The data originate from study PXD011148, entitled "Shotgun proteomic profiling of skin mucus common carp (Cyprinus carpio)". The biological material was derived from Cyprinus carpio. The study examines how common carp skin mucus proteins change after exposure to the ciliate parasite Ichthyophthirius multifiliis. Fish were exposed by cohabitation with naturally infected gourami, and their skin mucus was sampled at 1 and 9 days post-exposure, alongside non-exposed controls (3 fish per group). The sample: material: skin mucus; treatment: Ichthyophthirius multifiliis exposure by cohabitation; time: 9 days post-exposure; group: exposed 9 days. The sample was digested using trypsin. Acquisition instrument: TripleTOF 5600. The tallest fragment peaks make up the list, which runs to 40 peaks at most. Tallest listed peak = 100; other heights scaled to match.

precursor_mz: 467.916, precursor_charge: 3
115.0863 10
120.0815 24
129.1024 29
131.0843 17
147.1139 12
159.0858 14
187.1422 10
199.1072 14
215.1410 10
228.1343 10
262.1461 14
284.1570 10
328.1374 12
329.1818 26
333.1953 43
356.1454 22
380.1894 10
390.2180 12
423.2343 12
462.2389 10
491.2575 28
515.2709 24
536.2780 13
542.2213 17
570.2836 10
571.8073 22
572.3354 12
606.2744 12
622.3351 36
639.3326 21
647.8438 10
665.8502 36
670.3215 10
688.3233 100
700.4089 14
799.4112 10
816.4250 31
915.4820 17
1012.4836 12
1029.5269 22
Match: ASTLNVKPEEWK (0.99)
Mods: none
Chemical formula: C63H100N16O20
Theoretical neutral mass: 1400.7300 Da
Intensity explained: 62%
Neutral mass: 1400.726 Da
Residues the ladder does not order: P8-E9
Ion assignments: [(129.1024, "y1-H2O"), (147.1139, "y1"), (228.1343, "int(LN)"), (329.1818, "int(TLN)"), (333.1953, "y2"), (356.1454, "int(PEE)"), (462.2389, "y3"), (515.2709, "y8++"), (542.2213, "int(PEEW)"), (571.8073, "y9++"), (622.3351, "y10++"), (665.8502, "y11++"), (670.3215, "y5-H2O"), (688.3233, "y5"), (799.4112, "y6-NH3"), (816.4250, "y6"), (915.4820, "y7"), (1029.5269, "y8")]